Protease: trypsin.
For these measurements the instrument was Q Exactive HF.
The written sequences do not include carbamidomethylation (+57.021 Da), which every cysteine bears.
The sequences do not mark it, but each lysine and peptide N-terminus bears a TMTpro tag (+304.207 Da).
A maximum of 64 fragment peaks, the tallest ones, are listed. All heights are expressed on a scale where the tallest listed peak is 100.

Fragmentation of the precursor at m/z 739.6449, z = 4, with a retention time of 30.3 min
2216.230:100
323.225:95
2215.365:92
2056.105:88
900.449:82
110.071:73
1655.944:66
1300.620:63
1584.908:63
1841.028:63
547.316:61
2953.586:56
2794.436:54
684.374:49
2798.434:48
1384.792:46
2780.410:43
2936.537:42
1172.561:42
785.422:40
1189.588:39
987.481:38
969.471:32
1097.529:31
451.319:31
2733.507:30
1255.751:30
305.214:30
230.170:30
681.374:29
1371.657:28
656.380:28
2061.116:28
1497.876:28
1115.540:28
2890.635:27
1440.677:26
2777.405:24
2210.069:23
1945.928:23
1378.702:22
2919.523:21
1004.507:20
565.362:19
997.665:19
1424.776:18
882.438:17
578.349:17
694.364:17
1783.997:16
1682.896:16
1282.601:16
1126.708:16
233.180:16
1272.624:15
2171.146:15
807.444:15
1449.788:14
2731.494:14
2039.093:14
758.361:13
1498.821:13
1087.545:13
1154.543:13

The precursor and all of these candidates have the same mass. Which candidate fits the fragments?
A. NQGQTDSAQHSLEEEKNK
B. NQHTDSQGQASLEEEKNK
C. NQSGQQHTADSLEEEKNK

The answer is B.

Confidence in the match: near certain
Fragment assignments:
2056.11: y(13)
900.45: b(5)
110.07: imm(H)
1655.94: y(9)
1300.62: b(9)
1584.91: y(8)
1841.03: y(11)
547.32: b(2)
684.37: b(3)
1384.79: y(6)
1172.56: b(8)
785.42: b(4)
987.48: b(6)
969.47: b(6)-H2O
1097.53: b(7)-H2O
451.32: y(1)
1255.75: y(5)
305.21: tag ion
1371.66: b(10)
656.38: a(3)
1497.88: y(7)
1115.54: b(7)
1440.68: b(11)-H2O
565.36: y(2)
997.67: y(3)
882.44: b(5)-H2O
1784.00: y(10)
1282.60: b(9)-H2O
1126.71: y(4)
1272.62: a(9)
2171.15: y(14)
2039.09: y(13)-NH3
1087.55: a(7)
1154.54: b(8)-H2O